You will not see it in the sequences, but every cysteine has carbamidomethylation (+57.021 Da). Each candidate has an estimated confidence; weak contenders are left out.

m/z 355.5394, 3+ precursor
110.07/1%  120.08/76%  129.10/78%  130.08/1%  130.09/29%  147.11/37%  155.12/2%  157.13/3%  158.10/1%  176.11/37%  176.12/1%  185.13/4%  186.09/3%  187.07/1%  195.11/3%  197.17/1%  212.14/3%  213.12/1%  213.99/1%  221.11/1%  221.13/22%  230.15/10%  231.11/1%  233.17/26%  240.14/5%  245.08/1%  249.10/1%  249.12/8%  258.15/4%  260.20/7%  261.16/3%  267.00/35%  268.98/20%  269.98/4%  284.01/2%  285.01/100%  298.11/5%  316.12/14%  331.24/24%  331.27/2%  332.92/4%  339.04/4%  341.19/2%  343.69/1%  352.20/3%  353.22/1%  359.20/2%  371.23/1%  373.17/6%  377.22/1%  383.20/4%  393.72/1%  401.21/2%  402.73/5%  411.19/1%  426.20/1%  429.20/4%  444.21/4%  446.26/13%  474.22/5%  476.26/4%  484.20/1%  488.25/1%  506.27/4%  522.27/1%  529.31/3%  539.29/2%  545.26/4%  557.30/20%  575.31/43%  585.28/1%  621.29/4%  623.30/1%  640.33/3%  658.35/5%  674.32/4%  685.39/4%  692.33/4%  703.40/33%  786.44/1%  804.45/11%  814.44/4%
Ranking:
1. IFTKEDALK (confident)
Modified residues: none
Monoisotopic mass: 1063.5914 Da
Precursor mass error: +4.7 ppm
Share of listed intensity explained: 65%
Backbone bonds with an ion: 8 of 8
Protein match: Pyruvate dehydrogenase protein X component, mitochondrial (PDHX, O00330)
Position in protein: 210-218
Observed mass: 1063.596 Da
Labelled peaks:
* 120.08 = F immonium
* 129.10 = y1-H2O
* 130.09 = y1-NH3
* 147.11 = y1
* 157.13 = internal AL-CO
* 185.13 = internal AL
* 187.07 = internal DA
* 212.14 = internal TK-H2O
* 221.13 = internal FT-CO
* 230.15 = internal TK
* 231.11 = internal FT-H2O
* 233.17 = a2
* 240.14 = internal KE-H2O
* 245.08 = internal ED
* 249.12 = internal FT
* 258.15 = internal KE
* 260.20 = y2
* 261.16 = b2
* 298.11 = internal EDA-H2O
* 316.12 = internal EDA
* 331.24 = y3
* 343.69 = y6-NH3 2+
* 352.20 = y6 2+
* 373.17 = internal KED
* 377.22 = internal FTK
* 393.72 = y7-H2O 2+
* 402.73 = y7 2+
* 429.20 = internal EDAL
* 444.21 = internal KEDA
* 446.26 = y4
* 474.22 = internal TKED
* 476.26 = y8 2+
* 506.27 = internal FTKE
* 557.30 = y5-H2O
* 575.31 = y5
* 685.39 = y6-H2O
* 703.40 = y6
* 786.44 = y7-H2O
* 804.45 = y7

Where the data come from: Sample species: Homo sapiens. The data were collected using HCD fragmentation.